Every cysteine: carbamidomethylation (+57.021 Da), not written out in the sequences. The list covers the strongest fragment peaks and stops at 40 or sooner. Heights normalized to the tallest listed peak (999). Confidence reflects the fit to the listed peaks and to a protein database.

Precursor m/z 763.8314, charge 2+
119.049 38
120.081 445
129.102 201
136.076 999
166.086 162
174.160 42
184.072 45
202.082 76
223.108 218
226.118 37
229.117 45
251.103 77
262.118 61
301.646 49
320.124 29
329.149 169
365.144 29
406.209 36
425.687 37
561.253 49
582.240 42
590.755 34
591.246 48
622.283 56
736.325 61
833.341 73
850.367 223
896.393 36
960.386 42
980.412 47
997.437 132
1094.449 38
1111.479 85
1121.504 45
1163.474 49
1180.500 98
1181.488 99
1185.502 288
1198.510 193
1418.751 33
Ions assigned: 166.086 = y1 +F; 329.149 = y2 +Y; 406.209 = b3 +KYN; 622.283 = b5 +SE; 736.325 = b6 +N; 850.367 = b7 +N; 425.687 = b7^2; 997.437 = b8 +F; 1111.479 = b9 +N; 1198.510 = b10 +S; 833.341 = b7-NH3; 980.412 = b8-NH3; 1094.449 = b9-NH3; 1180.500 = b10-H2O; 1181.488 = b10-NH3; 590.755 = b10-H2O^2; 591.246 = b10-NH3^2; 184.072 = internal-NS-H2O; 202.082 = internal-NS; 223.108 = internal-SY-CO; 251.103 = internal-SY; 262.118 = internal-NF; 365.144 = internal-YNS; 120.081 = immonium F; 136.076 = immonium Y
Leading candidate: KYNSENNFNSYF - secure
PTMs: none; Formula: C69H91N17O23; Precursor mass error: +0.6 ppm; Intensity explained: 78%; Cleavages seen: 8 of 11; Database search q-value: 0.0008; Protein: Fetuin-B (fetub.L, A0A1L8GA27); Species: Xenopus laevis; Observed mass: 1525.648 Da; Specificity: one end was not made by the enzyme

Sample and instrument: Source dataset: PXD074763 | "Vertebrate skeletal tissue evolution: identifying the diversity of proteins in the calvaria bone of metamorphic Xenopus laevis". Biological source: Xenopus laevis. Sample details: material: calvaria bone (frontoparietal); time: stage NF60 (metamorphic tadpole). Cleavage enzyme: trypsin. Instrument of acquisition: Q Exactive HF-X. Note that fragments of known charge are reported as if singly charged.